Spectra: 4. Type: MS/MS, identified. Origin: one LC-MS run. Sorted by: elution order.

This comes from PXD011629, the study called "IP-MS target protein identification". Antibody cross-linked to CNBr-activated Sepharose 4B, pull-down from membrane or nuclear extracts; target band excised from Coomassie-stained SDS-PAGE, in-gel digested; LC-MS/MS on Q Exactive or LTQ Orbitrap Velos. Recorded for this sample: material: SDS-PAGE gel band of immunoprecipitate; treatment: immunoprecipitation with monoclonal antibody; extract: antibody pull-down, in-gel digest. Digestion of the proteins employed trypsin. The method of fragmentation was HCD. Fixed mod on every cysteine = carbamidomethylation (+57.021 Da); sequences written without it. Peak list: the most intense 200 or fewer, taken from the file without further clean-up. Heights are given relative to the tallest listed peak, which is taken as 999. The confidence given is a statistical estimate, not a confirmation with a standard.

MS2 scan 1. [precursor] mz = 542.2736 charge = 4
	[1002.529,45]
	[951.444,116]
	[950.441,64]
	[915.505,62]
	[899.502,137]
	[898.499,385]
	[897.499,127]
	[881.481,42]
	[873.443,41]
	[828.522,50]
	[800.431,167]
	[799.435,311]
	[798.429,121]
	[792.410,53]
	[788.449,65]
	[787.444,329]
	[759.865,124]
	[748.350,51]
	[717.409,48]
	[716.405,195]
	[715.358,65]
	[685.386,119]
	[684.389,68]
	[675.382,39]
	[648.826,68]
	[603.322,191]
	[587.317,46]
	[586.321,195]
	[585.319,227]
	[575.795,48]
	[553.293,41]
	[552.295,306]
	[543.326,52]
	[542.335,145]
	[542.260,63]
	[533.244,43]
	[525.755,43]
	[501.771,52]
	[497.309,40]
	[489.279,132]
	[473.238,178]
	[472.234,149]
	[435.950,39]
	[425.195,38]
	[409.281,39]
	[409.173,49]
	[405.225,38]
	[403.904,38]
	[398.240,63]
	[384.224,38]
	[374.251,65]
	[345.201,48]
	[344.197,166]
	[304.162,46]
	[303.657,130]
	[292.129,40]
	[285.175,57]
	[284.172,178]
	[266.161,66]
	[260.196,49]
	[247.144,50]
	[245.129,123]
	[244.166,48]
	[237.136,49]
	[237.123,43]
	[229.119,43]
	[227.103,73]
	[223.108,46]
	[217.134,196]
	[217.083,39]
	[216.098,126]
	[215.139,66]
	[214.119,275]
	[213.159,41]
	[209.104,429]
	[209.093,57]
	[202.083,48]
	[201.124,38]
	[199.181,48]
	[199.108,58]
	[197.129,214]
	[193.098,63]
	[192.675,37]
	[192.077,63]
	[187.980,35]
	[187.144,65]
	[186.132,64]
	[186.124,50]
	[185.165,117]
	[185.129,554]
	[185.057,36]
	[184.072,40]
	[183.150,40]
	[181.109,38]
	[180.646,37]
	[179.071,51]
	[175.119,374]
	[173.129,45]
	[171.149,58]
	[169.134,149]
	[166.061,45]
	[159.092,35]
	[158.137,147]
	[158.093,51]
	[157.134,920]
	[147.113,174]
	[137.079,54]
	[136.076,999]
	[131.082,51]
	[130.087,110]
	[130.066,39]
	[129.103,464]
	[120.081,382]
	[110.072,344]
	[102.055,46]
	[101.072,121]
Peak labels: 101.07 -> Imm-Q, 110.07 -> Imm-H, 120.08 -> Imm-F, 136.08 -> Imm-Y, 137.08 -> Imm-Y iso1, 158.09 -> y1-NH3, 175.12 -> y1, 181.11 -> a2, 209.10 -> b2, 344.20 -> internal PVF, 345.20 -> internal PVF iso1, 374.25 -> y3, 405.23 -> b4, 409.17 -> internal GTYS, 489.28 -> y4, 501.77 -> y9^2, 552.30 -> b5, 553.29 -> b5 iso1, 603.32 -> y5, 715.36 -> b6, 716.41 -> y6, 717.41 -> y6 iso1, 787.44 -> y7, 788.45 -> y7 iso1, 897.50 -> y8-H2O, 915.51 -> y8, 1002.53 -> y9
Top candidate: AHPVFYQGTYSQALNDAKR
P(correct): 0.99
Other contenders: none
Formula: C97H144N28O29
Monoisotopic mass: 2165.0654 Da
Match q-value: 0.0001
Taxon: Homo sapiens

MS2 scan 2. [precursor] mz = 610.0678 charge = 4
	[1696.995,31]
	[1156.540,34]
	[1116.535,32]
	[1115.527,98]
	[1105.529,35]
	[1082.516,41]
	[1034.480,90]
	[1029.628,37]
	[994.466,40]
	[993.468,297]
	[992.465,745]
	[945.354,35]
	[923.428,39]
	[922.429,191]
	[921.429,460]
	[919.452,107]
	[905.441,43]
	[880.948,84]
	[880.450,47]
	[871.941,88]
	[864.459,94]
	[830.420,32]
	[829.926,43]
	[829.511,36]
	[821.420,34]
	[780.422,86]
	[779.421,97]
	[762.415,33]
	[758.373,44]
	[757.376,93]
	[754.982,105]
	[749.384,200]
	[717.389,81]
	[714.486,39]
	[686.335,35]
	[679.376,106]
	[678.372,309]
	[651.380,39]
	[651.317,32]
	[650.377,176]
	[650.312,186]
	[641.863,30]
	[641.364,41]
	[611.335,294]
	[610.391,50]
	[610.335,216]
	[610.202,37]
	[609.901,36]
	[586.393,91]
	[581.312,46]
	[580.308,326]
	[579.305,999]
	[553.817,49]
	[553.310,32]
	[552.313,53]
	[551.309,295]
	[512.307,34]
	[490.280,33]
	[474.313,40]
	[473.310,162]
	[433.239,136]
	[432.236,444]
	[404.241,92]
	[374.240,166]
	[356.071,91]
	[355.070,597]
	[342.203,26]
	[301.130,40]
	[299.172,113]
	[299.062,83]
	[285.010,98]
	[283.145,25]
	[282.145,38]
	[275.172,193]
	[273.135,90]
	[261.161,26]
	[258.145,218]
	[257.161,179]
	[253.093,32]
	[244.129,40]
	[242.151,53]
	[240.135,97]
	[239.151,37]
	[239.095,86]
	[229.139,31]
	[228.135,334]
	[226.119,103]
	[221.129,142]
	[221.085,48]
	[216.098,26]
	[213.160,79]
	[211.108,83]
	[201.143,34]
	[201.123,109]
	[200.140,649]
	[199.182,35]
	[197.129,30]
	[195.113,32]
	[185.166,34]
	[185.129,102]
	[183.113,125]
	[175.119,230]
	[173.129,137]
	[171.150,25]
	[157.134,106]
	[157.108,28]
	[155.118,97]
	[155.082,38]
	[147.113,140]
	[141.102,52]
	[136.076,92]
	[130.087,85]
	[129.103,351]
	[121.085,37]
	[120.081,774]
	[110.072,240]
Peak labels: 110.07 -> Imm-H, 120.08 -> Imm-F, 121.09 -> Imm-F iso1, 129.10 -> y1-H2O, 130.09 -> y1-NH3, 147.11 -> y1, 257.16 -> y2-H2O, 258.15 -> y2-NH3, 275.17 -> y2, 374.24 -> y3, 404.24 -> a4, 432.24 -> b4, 433.24 -> b4 iso1, 473.31 -> y4, 474.31 -> y4 iso1, 551.31 -> a5, 552.31 -> a5 iso1, 579.31 -> b5, 580.31 -> b5 iso1, 581.31 -> b5 iso2, 586.39 -> y5, 641.36 -> y11^2, 641.86 -> y11^2 iso1, 650.38 -> a6, 651.38 -> a6 iso1, 678.37 -> b6, 679.38 -> b6 iso1, 714.49 -> y6, 779.42 -> b7, 780.42 -> b7 iso1, 821.42 -> y14-NH3^2, 829.51 -> y7, 829.93 -> y14^2, 830.42 -> y14^2 iso1, 871.94 -> y15-NH3^2, 880.45 -> y15^2, 880.95 -> y15^2 iso1, 1029.63 -> y9, 1156.54 -> b10
Top candidate: RGFAFVTFDDHDTVDKIVVQK
P(correct): 0.99
Other contenders: none
Formula: C111H169N29O33
Monoisotopic mass: 2436.2438 Da
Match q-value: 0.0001
Taxon: Homo sapiens

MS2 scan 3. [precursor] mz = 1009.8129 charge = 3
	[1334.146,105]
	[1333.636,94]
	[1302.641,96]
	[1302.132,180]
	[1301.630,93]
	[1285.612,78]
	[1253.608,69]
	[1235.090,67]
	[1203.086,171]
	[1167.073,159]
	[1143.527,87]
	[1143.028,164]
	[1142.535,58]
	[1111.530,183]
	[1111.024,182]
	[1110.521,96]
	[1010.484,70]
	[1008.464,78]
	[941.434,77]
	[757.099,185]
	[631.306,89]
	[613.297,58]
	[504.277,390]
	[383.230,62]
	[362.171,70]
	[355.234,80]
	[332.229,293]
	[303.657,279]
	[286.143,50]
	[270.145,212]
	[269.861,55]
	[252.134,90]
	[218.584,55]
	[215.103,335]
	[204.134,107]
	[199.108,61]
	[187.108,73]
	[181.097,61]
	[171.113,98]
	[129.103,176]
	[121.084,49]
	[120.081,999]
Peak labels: 120.08 -> Imm-F, 121.08 -> Imm-F iso1, 129.10 -> y1-H2O, 171.11 -> internal IG, 181.10 -> internal PT-H2O, 187.11 -> a2, 199.11 -> internal PT, 204.13 -> y2, 215.10 -> b2, 252.13 -> internal PTA-H2O, 270.15 -> internal PTA, 332.23 -> y3, 362.17 -> b3, 383.23 -> internal PTAI, 504.28 -> y5, 613.30 -> b6-H2O, 631.31 -> b6, 941.43 -> y17^2, 1110.52 -> y21-CH4SO^2, 1111.02 -> y21-CH4SO^2 iso1, 1111.53 -> y21-CH4SO^2 iso2, 1142.54 -> y21^2, 1301.63 -> y25-CH4SO^2, 1302.13 -> y25-CH4SO^2 iso1, 1302.64 -> y25-CH4SO^2 iso2, 1333.64 -> y25^2, 1334.15 -> y25^2 iso1
Top candidate: VDFPTAIGM(ox)VVERDDGSTLM(ox)EIDGDKGK
P(correct): 0.90
Other contenders: none
Formula: C127H207N33O48S2
Monoisotopic mass: 3026.4213 Da
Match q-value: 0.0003
Taxon: Homo sapiens

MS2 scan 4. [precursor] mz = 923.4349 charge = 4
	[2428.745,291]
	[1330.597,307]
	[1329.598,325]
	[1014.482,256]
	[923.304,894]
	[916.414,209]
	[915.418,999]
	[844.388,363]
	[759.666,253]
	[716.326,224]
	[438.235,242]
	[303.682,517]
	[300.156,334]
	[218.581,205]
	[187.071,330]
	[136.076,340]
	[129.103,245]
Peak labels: 129.10 -> y1-H2O, 136.08 -> Imm-Y, 187.07 -> b2, 300.16 -> b3, 438.24 -> y4, 716.33 -> y6, 844.39 -> y7, 915.42 -> y8, 916.41 -> y8 iso1, 1014.48 -> y9, 1329.60 -> y12, 1330.60 -> y12 iso1
Top candidate: DAINQGM(ox)DEELERDEKVFLLGEEVAQYDGAYK
P(correct): 0.90
Other contenders: none
Formula: C159H244N40O59S
Monoisotopic mass: 3689.7043 Da
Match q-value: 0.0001
Taxon: Homo sapiens